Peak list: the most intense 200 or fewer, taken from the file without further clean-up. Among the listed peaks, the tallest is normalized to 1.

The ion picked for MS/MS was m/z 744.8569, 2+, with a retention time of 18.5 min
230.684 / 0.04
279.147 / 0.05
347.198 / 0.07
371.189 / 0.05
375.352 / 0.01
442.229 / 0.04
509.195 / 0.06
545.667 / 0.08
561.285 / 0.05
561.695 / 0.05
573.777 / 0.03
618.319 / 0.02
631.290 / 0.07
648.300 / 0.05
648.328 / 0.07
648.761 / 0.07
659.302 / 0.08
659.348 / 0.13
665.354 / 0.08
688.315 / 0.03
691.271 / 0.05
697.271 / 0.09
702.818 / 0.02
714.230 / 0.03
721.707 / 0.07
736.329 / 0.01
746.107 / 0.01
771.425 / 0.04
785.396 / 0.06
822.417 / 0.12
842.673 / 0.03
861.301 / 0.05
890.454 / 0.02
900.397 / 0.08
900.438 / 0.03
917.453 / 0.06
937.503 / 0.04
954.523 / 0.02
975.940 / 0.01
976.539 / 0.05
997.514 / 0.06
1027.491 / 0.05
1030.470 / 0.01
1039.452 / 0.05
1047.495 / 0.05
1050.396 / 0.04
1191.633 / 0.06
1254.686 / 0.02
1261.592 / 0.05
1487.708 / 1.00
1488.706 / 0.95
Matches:
- INDVFDHVSDATR 0.99
Modified residues: none; Calculated mass: 1487.7005 Da; Precursor mass error: -0.8 ppm; Bond coverage: 8 of 12; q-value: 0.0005
Peak assignments: 347.198 is y3+ | 442.229 is b4+ | 573.777 is y10++ | 631.290 is y11++ | 648.328 is y6+ | 688.315 is y12++ | 736.329 is parent-NH3++ | 785.396 is y7+ | 1027.491 is b9+ | 1030.470 is y9-NH3+ | 1047.495 is y9+ | 1261.592 is y11+ | 1488.706 is parent+

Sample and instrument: Material from Nicotiana benthamiana was analysed. The study searches for host protein partners of the beet necrotic yellow vein virus silencing suppressor p14 in Nicotiana benthamiana leaves. Partners were captured by anti-Flag immunoprecipitation of transiently expressed Flag-p14 (against untagged p14) and by TurboID proximity labelling of TurboID-EYFP-p14 (against TurboID-EYFP), three biological replicates per construct, followed by LC-MS/MS. The sample: material: leaf; treatment: TurboID-EYFP-p14 (bait); extract: streptavidin enrichment of biotinylated proteins; dose: 200 µM biotin; time: 40 h post-infiltration plus 6 h biotin; method: timsTOF Pro 2, DDA. Peptides were produced with trypsin as the protease.